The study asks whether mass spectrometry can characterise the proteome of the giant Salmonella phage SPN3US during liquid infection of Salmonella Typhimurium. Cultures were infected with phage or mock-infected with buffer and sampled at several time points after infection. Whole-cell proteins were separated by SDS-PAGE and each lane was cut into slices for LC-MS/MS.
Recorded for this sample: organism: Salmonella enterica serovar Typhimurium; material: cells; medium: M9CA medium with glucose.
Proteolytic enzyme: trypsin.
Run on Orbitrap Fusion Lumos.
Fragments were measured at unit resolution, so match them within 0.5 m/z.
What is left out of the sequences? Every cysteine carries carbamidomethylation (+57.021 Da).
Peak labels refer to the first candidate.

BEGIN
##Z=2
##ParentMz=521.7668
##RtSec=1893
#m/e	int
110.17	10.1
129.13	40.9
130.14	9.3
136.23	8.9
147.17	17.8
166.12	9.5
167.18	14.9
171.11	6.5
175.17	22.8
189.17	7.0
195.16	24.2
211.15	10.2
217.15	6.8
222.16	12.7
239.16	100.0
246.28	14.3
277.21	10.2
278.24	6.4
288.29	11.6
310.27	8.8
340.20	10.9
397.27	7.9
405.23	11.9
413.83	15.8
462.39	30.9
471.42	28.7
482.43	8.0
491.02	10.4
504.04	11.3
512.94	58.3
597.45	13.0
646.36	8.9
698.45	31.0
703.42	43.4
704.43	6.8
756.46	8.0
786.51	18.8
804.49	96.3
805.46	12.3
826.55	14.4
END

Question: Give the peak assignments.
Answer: 175.17 y1 +R | 646.36 y6 | 703.42 y7 +G | 804.49 y8 +T | 471.42 y9++ +H | 239.16 b2 +TH | 340.20 b3 +T | 397.27 b4 +G | 462.39 y9-H2O++ | 222.16 b2-NH3 | 211.15 a2 | 512.94 precursor-H2O++ | 110.17 imm. H | 704.43 y7 M+1 | 805.46 y8 M+1

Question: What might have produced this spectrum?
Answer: THTGSGLVDR 99%

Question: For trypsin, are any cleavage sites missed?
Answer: It has none.

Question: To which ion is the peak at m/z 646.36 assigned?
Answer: The ion y6 gives the peak at m/z 646.36; it corresponds to the last 6 residues (SGLVDR), charge 1+.